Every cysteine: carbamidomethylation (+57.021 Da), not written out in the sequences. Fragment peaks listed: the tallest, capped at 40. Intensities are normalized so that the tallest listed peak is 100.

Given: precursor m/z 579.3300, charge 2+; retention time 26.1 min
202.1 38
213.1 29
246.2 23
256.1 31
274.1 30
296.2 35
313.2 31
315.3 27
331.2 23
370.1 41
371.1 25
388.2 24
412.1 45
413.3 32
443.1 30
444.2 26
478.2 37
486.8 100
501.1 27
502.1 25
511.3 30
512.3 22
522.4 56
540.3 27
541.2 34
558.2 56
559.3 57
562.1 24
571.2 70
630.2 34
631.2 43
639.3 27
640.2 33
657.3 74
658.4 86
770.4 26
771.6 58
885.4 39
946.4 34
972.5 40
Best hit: DASNLVNK[+70.0419]VK
Probability correct: 0.85
Mods: butyrylation on K8
Chemical formula: C50H88N14O17
Theoretical neutral mass: 1156.6452 Da
Matched intensity: 23%
Cleavages seen: 5 of 9
Species: Bacillus subtilis
Measured neutral mass: 1156.645 Da
Fragment ions: 246.2 = y2, 274.1 = b3, 370.1 = b4-H2O, 388.2 = b4, 443.1 = y7^2+, 501.1 = b5, 540.3 = y4-H2O, 558.2 = y4, 657.3 = y5, 770.4 = y6

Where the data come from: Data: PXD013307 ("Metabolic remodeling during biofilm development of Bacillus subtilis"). In terms of species, the sample is from Bacillus subtilis subsp. subtilis NCIB 3610 = ATCC 6051 = DSM 10. Recorded for this sample: strain: NCIB 3610; material: pellicle biofilm cells; time: 28 h. Digestion enzyme: trypsin. MS/MS fragmentation: HCD. Fragment masses are of low resolution, good to about 0.5 m/z.